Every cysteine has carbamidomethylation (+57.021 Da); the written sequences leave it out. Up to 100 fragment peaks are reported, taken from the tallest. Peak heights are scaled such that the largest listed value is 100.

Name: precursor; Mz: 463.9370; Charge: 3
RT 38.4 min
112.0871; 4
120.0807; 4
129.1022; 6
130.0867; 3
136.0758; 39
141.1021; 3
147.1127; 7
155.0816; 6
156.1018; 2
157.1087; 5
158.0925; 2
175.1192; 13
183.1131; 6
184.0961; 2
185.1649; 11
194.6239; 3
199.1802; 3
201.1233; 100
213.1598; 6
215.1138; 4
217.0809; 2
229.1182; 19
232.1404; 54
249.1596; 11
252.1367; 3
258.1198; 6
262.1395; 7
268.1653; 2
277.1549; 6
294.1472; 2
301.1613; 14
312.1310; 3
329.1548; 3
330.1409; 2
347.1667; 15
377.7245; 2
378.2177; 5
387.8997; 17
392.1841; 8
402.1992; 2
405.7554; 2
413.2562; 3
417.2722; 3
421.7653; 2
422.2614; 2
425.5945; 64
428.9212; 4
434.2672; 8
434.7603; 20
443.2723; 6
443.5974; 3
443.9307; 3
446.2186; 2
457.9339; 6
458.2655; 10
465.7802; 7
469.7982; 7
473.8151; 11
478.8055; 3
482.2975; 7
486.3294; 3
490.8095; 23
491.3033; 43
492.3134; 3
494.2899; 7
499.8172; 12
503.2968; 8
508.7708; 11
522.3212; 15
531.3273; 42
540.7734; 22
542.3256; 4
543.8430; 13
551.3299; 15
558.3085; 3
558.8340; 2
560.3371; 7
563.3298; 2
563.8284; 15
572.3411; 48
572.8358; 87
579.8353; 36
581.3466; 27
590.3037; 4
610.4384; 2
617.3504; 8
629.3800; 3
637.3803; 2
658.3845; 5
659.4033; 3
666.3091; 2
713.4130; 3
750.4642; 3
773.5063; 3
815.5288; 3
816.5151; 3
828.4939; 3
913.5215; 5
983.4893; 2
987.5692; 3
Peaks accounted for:
175.1192 → y1
232.1404 → y2
347.1667 → y3
252.1367 → y4²⁺
443.2723 → y7²⁺
499.8172 → y8²⁺
581.3466 → y9²⁺
387.8997 → y9³⁺
425.5945 → y10³⁺
229.1182 → b2
392.1841 → b3
522.3212 → b8²⁺
579.8353 → b9²⁺
157.1087 → y1-H2O
158.0925 → y1-NH3
215.1138 → y2-NH3
329.1548 → y3-H2O
330.1409 → y3-NH3
377.7245 → y6-H2O²⁺
378.2177 → y6-NH3²⁺
434.2672 → y7-H2O²⁺
434.7603 → y7-NH3²⁺
490.8095 → y8-H2O²⁺
491.3033 → y8-NH3²⁺
572.3411 → y9-H2O²⁺
572.8358 → y9-NH3²⁺
629.3800 → y10-NH3²⁺
201.1233 → a2
457.9339 → precursor-H2O³⁺
458.2655 → precursor-NH3³⁺
249.1596 → LY-CO internal
277.1549 → LY internal
112.0871 → imm(R-NH3)
136.0758 → imm(Y)
Candidate sequences:
  DLYLLLRRDGR [fairly high, 95%]
Precursor error: +0.2 ppm
Explained intensity: 66%
Bond coverage: 8 of 10
Neutral mass: 1388.789 Da
Residues the ladder does not order: L5-R7

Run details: Sample details: run type: standard. Acquired with HCD fragmentation. These are synthetic peptides, not a digest.